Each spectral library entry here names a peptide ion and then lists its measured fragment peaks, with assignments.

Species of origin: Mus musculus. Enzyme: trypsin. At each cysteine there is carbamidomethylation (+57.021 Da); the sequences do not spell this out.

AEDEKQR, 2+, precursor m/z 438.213
675.341;1.00 (y5)
173.092;0.73 (a2)
393.690;0.49 (y6-H2O^2)
201.087;0.39 (b2)
560.313;0.36 (y4)
129.102;0.33
102.055;0.28 (imm(E))
431.273;0.28 (y3)
402.693;0.25 (y6^2)
338.174;0.24 (y5^2)
303.177;0.21 (y2)
175.120;0.19 (y1)
110.071;0.19
155.081;0.16
804.384;0.15 (y6)
271.655;0.15 (y4-H2O^2)
280.661;0.13 (y4^2)
316.113;0.09 (b3)
245.076;0.09 (internal-ED)
658.317;0.08 (y5-NH3)
394.183;0.08 (y6-NH3^2)
240.133;0.07
542.301;0.06 (y4-H2O)
147.113;0.06
429.226;0.05
657.339;0.05
217.082;0.05 (internal-ED-CO)
130.086;0.05
750.117;0.04
631.093;0.04
102.609;0.04
363.636;0.04
122.687;0.04
175.235;0.04
557.609;0.04
121.124;0.04
222.794;0.04
Estimated probability: 99%

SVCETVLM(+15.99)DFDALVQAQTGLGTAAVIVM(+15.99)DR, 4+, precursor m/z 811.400
649.334;1.00 (y5)
536.249;0.86 (y4)
120.081;0.83 (imm(F))
129.102;0.65
748.401;0.65 (y6)
819.438;0.61 (y7)
1048.549;0.55 (y10)
136.076;0.48
1096.023;0.46
242.149;0.42
159.113;0.37 (a2)
175.119;0.36 (y1)
585.340;0.35
890.475;0.35 (y8)
1204.519;0.32
658.278;0.32 (b6-H2O)
185.165;0.30 (internal-VL-CO)
1275.567;0.29
1031.515;0.29 (y10-NH3)
228.134;0.27 (internal-VQ)
437.181;0.26 (y3)
684.407;0.26 (y6-CH4SO)
755.446;0.26
472.253;0.25 (y4-CH4SO)
159.091;0.25
201.124;0.24 (internal-TV)
731.367;0.24 (y6-NH3)
984.532;0.23
187.107;0.23 (b2)
856.379;0.23
830.433;0.22
341.218;0.20
773.711;0.19
814.924;0.19 (y16-H2O^2)
771.378;0.19 (b7-H2O)
640.279;0.19
1218.647;0.19 (y12)
143.118;0.18
101.071;0.18 (imm(Q))
789.378;0.18 (b7)
1384.578;0.17 (b12)
213.159;0.17 (internal-VL)
676.301;0.17 (b6)
290.081;0.17 (internal-CE)
1131.591;0.17
611.309;0.16
200.102;0.16 (internal-QA)
133.043;0.16 (imm(C(cam)))
991.522;0.16 (y9)
725.345;0.16
1388.654;0.16
147.112;0.16
1319.686;0.15 (y13)
525.164;0.15 (internal-M(+15.99)DFD)
638.248;0.14
476.182;0.14 (b4)
229.117;0.14
876.458;0.14
347.138;0.14 (b3)
1095.536;0.14
328.162;0.14 (internal-QAQ)
795.350;0.13
559.216;0.13 (b5-H2O)
648.295;0.13
Estimated probability: 99%